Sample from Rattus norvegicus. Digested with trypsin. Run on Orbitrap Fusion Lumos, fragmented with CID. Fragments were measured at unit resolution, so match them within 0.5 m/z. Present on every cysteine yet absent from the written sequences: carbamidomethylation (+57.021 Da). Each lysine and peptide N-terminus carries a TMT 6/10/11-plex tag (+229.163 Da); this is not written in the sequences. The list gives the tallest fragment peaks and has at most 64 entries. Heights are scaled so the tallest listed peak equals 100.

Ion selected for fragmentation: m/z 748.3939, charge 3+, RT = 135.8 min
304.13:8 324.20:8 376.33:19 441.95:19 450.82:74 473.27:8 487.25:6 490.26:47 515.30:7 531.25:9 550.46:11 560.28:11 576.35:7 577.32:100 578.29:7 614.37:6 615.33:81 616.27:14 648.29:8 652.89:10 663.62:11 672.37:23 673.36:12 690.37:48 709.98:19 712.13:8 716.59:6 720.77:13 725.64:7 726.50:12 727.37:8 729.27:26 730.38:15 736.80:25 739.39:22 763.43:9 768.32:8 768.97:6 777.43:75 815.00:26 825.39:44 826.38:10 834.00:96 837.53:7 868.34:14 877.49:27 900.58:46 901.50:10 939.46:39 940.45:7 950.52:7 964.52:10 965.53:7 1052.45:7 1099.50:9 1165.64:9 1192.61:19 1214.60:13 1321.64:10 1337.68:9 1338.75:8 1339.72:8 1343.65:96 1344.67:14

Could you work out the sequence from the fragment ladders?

In neutral form, the 3+ precursor at m/z 748.3939 has a mass of 2242.160 Da.

Stepping through the y ions from the C-terminus, beginning from water plus a proton (19.018):
y1 376.33: +357.31 = K(+229.16)
y2 490.26: +113.93 = N
y3 577.32: +87.06 = S
y4 690.37: +113.05 = L/I
y6 900.58: +210.21 = a gap, perhaps L/I + P
Step from the final y ion to the whole peptide (MH+): 1342.59 = an unread stretch

The b series goes from the N-terminus, and its starting value is a proton (1.007):
b2 487.25: +486.24 = a gap, perhaps A + W, or C(+57.02) + P, or E + Q, or R + T, after taking off the terminal +229.16
b3 615.33: +128.08 = Q
b5 825.39: +210.06 = a gap, perhaps L/I + P
b6 939.46: +114.07 = N
b7 1099.50: +160.04 = C(+57.02)
b8 1214.60: +115.10 = D
b9 1343.65: +129.05 = E

These steps get as far as [gap 486.24]Q[gap 210.06]NCDE[gap 210.21]LSNK, leaving the gaps open. I and L are not distinguished.

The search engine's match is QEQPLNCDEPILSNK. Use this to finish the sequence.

Gap 486.24 -> (+229.16)-QE (486.264)
Gap 210.06 -> PL (210.137)
Gap 210.21 -> PI (210.137)
Whole peptide: calculated 2242.167 Da, measured 2242.160.

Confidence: confident, 99%
Peak annotations: y3 = 577.32, b9 = 1343.65, b12++ = 834.00, b3 = 615.33, b11++ = 777.43, y6++ = 450.82, y4 = 690.37, y2 = 490.26, y6 = 900.58, b5 = 825.39, b6 = 939.46, b13++ = 877.49, y12++ = 815.00, b9++ or y4-H2O = 672.37, y1 = 376.33, y10++ = 709.98, b9 13C = 1344.67, b3 13C = 616.27, b10++ = 720.77, b8 = 1214.60, b7++ = 550.46, y3-NH3 = 560.28, y6 13C = 901.50, b5 13C = 826.38, y9++ = 652.89, b7 = 1099.50, b11-H2O++ = 768.32, y2-NH3 = 473.27, b6 13C = 940.45, y7++ = 515.30, y3 13C = 578.29, b2 = 487.25